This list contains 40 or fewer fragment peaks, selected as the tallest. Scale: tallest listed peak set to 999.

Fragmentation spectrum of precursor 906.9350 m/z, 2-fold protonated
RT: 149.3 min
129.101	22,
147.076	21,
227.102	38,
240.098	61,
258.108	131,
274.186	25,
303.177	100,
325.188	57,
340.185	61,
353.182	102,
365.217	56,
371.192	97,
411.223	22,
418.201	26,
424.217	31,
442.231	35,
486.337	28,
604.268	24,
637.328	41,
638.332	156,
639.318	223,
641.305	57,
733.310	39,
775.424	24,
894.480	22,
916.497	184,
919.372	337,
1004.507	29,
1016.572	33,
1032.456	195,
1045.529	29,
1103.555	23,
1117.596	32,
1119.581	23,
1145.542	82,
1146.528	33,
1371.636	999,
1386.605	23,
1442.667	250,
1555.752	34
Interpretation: EQIAPELIGEEADDQR
Conf.: firm, 99%
Calculated mass: 1811.8537 Da | Share of listed intensity explained: 70% | Bond coverage: 10 of 15 | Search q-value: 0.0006 | Taxon: Schaalia odontolytica
Identified fragments:
| m/z | ion |
|---|---|
| 303.18 | y2 |
| 418.20 | y3 |
| 604.27 | y5 |
| 733.31 | y6 |
| 919.37 | y8 |
| 1032.46 | y9 |
| 1145.54 | y10 |
| 1371.64 | y12 |
| 1442.67 | y13 |
| 1555.75 | y14 |
| 258.11 | b2 |
| 371.19 | b3 |
| 442.23 | b4 |
| 240.10 | b2-18 |
| 353.18 | b3-18 |
| 424.22 | b4-18 |
| 227.10 | int. PE |
| 340.19 | int. PEL |
| 411.22 | int. IAPE |

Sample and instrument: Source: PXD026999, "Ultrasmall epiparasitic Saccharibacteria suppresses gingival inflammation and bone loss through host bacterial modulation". The sample comes from Schaalia odontolytica. Recorded for this sample: material: cell wall; medium: brain heart infusion (BHI) broth; time: 24 h growth; extract: mutanolysin-released cell wall proteins. Digestion was done with trypsin. The measurements were made on Orbitrap Fusion.